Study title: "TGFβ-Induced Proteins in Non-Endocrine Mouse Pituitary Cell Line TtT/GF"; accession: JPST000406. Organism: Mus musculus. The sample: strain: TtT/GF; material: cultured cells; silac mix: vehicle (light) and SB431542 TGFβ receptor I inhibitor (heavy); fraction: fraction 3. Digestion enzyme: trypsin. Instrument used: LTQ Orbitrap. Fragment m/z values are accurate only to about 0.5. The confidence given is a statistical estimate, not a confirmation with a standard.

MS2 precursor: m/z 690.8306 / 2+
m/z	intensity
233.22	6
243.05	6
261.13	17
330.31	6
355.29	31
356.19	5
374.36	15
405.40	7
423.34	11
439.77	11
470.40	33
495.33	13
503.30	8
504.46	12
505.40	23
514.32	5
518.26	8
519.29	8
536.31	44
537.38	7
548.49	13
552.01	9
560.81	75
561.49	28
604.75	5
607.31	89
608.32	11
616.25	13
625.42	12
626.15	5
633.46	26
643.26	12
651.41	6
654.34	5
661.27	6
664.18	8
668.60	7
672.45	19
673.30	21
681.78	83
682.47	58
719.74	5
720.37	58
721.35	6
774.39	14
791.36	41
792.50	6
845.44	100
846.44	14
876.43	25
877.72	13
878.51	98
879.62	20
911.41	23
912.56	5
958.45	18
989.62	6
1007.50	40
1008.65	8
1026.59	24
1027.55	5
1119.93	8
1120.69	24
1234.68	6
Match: MELESALHDSSR(+6) [confident, 99%]
Modified residues: a heavy SILAC label on R12; Elemental formula: C49[13C]6H91N17O22S; Precursor error: +1.4 ppm; Intensity explained: 61%; Backbone bonds with an ion: 9 of 11; Source protein: Glypican-1 (Gpc1, Q9QZF2); Order taken from the database: S10-R12
Fragment matches: 233.22 -> a2 | 243.05 -> b2-H2O | 261.13 -> b2 | 355.29 -> y3 | 374.36 -> b3 | 439.77 -> y8++ | 470.40 -> y4 | 495.33 -> y9-H2O++ | 503.30 -> b4 | 504.46 -> y9++ | 552.01 -> y10-H2O++ | 560.81 -> y10++ | 607.31 -> y5 | 608.32 -> y5 isotope | 625.42 -> y11++ | 643.26 -> b6-H2O | 661.27 -> b6 | 681.78 -> p-H2O++ | 720.37 -> y6 | 721.35 -> y6 isotope | 774.39 -> b7 | 791.36 -> y7 | 792.50 -> y7 isotope | 878.51 -> y8 | 879.62 -> y8 isotope | 911.41 -> b8 | 912.56 -> b8 isotope | 989.62 -> y9-H2O | 1007.50 -> y9 | 1008.65 -> y9 isotope | 1026.59 -> b9 | 1027.55 -> b9 isotope | 1120.69 -> y10